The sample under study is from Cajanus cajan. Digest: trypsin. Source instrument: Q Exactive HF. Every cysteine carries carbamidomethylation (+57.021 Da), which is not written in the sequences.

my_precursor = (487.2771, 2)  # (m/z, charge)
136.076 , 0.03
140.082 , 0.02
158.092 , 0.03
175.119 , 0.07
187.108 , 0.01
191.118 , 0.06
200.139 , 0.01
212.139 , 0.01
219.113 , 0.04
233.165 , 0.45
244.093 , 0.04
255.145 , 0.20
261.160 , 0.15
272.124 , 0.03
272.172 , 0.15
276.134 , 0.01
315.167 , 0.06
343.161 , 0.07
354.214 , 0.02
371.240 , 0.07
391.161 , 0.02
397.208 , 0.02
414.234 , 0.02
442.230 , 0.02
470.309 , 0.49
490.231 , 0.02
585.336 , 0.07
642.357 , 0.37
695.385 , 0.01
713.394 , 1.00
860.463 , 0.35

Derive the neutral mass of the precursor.
972.540 Da, i.e. (m/z − 1.00728) × 2.

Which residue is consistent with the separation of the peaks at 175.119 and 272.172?
Subtraction gives 97.053, which matches the residue mass of proline (P) (97.053).

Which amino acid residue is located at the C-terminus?
Arginine (R).

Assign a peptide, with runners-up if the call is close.
IFAGDVVPR (0.99)

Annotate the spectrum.
158.092 = y1-NH3 | 175.119 = y1 | 191.118 = internal FA-CO | 219.113 = internal FA | 233.165 = a2 | 244.093 = internal AGD | 255.145 = y2-NH3 | 261.160 = b2 | 272.124 = internal GDV | 272.172 = y2 | 276.134 = internal FAG | 343.161 = internal AGDV | 354.214 = y3-NH3 | 371.240 = y3 | 391.161 = internal FAGD | 470.309 = y4 | 585.336 = y5 | 642.357 = y6 | 695.385 = y7-H2O | 713.394 = y7 | 860.463 = y8